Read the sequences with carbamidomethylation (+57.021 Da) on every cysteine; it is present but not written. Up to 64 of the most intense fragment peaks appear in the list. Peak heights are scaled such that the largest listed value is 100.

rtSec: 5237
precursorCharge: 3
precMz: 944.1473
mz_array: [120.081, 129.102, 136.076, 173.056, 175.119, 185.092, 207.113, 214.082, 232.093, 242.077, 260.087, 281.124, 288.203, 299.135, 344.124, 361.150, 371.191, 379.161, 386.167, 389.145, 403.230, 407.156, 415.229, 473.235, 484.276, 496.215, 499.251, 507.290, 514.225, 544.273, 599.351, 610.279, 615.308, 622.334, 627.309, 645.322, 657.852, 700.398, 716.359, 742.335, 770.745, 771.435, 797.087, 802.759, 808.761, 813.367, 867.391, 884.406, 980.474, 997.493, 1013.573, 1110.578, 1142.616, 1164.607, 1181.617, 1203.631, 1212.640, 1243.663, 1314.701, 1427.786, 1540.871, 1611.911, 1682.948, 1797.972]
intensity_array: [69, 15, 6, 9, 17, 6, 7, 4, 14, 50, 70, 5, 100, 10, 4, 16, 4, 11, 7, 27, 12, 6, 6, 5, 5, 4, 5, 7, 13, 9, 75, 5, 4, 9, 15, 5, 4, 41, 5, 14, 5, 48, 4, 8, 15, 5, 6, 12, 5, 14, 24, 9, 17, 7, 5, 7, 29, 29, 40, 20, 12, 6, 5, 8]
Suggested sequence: DGSFPSNSQIDAALLATEK[GG]ATPVDIR
Match confidence: high, 99%
PTMs: a diglycine remnant of ubiquitin on K19
Elemental formula: C121H196N34O44
Monoisotopic mass: 2829.4145 Da
Intensity explained: 81%
Bond coverage: 18 of 25
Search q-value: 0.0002
Protein: Uncharacterized protein (A0A0F7SSD1)
Observed mass: 2829.420 Da
Residues whose order the peaks leave open: D1-G2, P5-I10, P22-V23
Annotated peaks: 288.20 y2, 599.35 y5, 260.09 b3, 120.08 imm F, 242.08 b3-H2O, 771.44 y7, 700.40 y6, 1314.70 y11, 1243.66 y10, 1212.64 y22^2, 389.15 b4-H2O, 1013.57 y8, 1427.79 y12, 1142.62 y9, 175.12 y1, 627.31 int. PSNSQI, 232.09 a3, 514.23 int. PSNSQ, 1540.87 y13, 403.23 y3, 379.16 a4, 299.14 int. PSN, 173.06 b2, 622.33 y10^2, 544.27 int. ATEK[GG], 1797.97 y16, 386.17 int. PSNS, 1203.63 y22-H2O^2, 507.29 y8^2, 1611.91 y14, 407.16 b4, 185.09 int. PS, 415.23 int. K[GG]AT, 1682.95 y15, 473.24 int. TEK[GG], 281.12 int. PSN-H2O, 371.19 int. IDAA, 657.85 y11^2

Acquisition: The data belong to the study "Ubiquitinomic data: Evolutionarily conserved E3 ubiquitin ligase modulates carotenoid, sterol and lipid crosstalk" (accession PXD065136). Taxon: Phaffia rhodozyma. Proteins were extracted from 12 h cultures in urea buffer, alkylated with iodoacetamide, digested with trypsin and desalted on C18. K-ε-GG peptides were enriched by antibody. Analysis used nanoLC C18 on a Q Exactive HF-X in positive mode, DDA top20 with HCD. Experimental condition: strain: CBS 6938; material: cells; time: 12 h culture; extract: K-ε-GG ubiquitin remnant peptide enrichment. Enzymatic digestion was performed using trypsin. Setup: Q Exactive HF-X, HCD.